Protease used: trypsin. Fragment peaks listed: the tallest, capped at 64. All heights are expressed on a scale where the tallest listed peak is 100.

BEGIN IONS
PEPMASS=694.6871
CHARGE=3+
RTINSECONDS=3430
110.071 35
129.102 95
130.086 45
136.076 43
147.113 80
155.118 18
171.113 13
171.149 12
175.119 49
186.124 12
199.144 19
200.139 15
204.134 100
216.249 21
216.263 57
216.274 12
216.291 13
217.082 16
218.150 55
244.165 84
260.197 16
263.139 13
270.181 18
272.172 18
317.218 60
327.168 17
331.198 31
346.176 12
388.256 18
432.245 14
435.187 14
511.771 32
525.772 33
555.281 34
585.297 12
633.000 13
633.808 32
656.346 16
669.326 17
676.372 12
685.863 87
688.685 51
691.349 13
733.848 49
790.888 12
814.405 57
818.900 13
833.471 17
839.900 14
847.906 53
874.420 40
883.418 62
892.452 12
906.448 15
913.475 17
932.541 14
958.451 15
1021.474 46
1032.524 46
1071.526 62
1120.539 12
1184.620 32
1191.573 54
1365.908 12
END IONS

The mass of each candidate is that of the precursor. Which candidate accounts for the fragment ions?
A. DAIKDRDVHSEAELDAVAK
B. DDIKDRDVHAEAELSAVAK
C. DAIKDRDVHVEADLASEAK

Option A, DAIKDRDVHSEAELDAVAK.

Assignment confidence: confident, 99%
Peak identities:
y1 147.113
y2 218.150
y3 317.218
y4 388.256
y10 1032.524
y11 2+ 585.297
y18 3+ 656.346
b7 814.405
b8 913.475
b9 2+ 525.772
b11 2+ 633.808
b12 2+ 669.326
b13 2+ 733.848
b15 2+ 847.906
b16 2+ 883.418
y1-H2O 129.102
y1-NH3 130.086
y2-H2O 200.139
y15-H2O 2+ 818.900
b5-H2O 2+ 263.139
b10-NH3 1120.539
b16-H2O 2+ 874.420
parent-H2O 3+ 688.685
immonium H 110.071